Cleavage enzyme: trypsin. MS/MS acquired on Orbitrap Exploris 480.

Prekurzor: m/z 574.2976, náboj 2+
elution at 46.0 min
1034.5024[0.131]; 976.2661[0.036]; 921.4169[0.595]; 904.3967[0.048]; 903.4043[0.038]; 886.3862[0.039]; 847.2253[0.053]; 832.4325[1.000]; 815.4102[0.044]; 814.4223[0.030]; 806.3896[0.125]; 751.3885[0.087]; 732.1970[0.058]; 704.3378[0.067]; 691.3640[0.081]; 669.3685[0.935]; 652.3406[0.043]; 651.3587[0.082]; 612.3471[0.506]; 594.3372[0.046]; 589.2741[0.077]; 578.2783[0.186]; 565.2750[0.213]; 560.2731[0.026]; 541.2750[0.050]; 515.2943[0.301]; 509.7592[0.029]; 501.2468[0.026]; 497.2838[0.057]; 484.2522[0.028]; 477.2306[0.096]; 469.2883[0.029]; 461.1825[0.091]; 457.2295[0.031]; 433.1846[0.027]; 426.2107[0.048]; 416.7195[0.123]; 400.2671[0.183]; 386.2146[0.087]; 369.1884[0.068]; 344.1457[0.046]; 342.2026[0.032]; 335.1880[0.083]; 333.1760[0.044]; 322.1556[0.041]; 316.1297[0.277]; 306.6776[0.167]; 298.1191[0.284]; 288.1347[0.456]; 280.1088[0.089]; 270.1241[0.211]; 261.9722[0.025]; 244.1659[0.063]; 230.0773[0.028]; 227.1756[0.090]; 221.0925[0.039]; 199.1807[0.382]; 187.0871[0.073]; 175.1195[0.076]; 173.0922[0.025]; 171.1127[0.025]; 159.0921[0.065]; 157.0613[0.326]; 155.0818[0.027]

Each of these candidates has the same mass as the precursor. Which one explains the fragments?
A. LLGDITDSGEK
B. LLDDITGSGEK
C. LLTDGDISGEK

B: LLDDITGSGEK. A count of matched b and y ions gives 5 for A, 11 for B and 5 for C.

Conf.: 99%
Fragment matches:
- 199.1807: a2
- 227.1756: b2
- 333.1760: y3
- 342.2026: b3
- 344.1457: int LDD
- 457.2295: b4
- 477.2306: y5
- 560.2731: y6-H2O
- 578.2783: y6
- 691.3640: y7
- 806.3896: y8
- 815.4102: b8
- 903.4043: y9-H2O
- 904.3967: y9-NH3
- 921.4169: y9
- 1034.5024: y10